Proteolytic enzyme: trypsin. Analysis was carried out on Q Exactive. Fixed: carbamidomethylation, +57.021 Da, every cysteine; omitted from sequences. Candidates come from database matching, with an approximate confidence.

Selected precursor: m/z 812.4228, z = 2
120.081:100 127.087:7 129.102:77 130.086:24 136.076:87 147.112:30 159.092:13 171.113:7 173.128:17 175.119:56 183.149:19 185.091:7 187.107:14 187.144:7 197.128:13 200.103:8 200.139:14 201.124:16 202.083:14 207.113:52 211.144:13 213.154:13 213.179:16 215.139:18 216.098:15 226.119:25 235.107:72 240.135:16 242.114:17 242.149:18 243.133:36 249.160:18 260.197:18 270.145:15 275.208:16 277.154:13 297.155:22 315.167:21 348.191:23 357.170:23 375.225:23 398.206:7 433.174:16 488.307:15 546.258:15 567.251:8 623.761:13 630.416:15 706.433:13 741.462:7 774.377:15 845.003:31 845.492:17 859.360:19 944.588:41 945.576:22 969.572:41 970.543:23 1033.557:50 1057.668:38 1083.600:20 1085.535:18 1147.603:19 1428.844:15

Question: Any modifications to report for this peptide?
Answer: Yes, record oxidation on M9.

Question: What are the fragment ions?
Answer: {"y1 +K": 147.112, "y2 +L": 260.197, "y3 +D": 375.225, "y4 +L": 488.307, "y9": 1033.557, "y10 +N": 1147.603, "b2 +AY": 235.107, "b3 +L": 348.191, "y1-H2O": 129.102, "y1-NH3": 130.086, "y10-CH4SO": 1083.600, "a2": 207.113, "int PTSM(+15.99)": 433.174, "int PTSM(+15.99)I": 546.258, "Imm-Y": 136.076}

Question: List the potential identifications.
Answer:
#1 AYLENPTSM(+15.99)ILDLK	99%

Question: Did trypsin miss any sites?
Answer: It has none.

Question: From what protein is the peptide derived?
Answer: Dihydrolipoamide acetyltransferase component of pyruvate dehydrogenase complex (DPMN_092180, A0A9D4L3F9), residues 464 to 477.